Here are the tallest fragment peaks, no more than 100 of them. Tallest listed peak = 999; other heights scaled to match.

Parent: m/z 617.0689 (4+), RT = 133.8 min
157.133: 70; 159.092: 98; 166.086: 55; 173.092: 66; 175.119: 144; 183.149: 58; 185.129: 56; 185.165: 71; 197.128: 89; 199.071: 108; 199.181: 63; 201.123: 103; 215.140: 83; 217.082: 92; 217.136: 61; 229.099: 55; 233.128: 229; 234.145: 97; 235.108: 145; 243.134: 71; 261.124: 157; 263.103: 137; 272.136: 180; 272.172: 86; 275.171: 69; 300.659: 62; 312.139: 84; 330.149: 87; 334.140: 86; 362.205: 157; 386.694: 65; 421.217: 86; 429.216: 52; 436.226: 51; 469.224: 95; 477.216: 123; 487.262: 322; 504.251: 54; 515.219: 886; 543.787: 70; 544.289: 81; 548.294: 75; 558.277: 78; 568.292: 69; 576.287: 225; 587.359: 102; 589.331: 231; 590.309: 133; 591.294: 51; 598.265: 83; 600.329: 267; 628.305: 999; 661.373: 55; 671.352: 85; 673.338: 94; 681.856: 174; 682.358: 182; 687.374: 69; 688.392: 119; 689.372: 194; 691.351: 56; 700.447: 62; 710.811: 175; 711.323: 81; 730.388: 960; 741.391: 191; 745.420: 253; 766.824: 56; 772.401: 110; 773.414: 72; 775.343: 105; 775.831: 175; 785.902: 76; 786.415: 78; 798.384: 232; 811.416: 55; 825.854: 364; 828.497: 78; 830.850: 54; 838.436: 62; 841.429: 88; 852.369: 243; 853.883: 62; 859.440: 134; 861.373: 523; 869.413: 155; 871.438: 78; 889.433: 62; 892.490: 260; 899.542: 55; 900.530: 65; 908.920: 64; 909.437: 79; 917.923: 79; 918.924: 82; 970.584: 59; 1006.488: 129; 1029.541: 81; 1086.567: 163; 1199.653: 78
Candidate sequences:
#1 VPMTFITSEPYLGHFGVGGIGASK - 99%
PTMs: none; Molecular formula: C114H173N27O32S; Share of listed intensity explained: 38%; Backbone bonds with an ion: 15 of 23; Protein match: Sulfide-quinone reductase (sqr, O67931); Precursor neutral mass: 2464.246 Da; Stretches of unproven order: V1-P2, M3-T4, T7-E9, G18-I20, G21-A22, S23-K24
Ion assignments:
ion	m/z
y15++	730.388
y15+++	487.262
y13++	600.329
y10	892.490
y9	745.420
y7	589.331
b5	576.287
b6	689.372
y14++ M+1	682.358
y14++	681.856
y12	1086.567
y4	362.205
b8-H2O	859.440
b9	1006.488
internal-PMTF	477.216
y8	688.392
b7-H2O	772.401
y2	234.145
b2	197.128
internal-PMT	330.149
b6-H2O	671.352
internal-PMT-H2O	312.139
y11	1029.541
y12++ M+1	544.289
y13	1199.653
b5-H2O	558.277
y16-H2O++	785.902
y12++	543.787
internal-PYLGH	568.292
y4-NH3++	173.092
b16++	889.433
internal-PMTFIT	691.351
a6	661.373
b4	429.216

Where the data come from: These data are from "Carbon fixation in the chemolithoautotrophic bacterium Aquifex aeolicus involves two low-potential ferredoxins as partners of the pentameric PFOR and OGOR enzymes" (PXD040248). The sample material stems from Aquifex aeolicus. Recorded for this sample: strain: VF5; material: cells; medium: SME mineral medium with thiosulfate under H2/CO2; time: late exponential phase; extract: total protein extract (5% SDS), S-Trap digestion. Protease: trypsin. MS instrument: Q Exactive | fragmentation: HCD.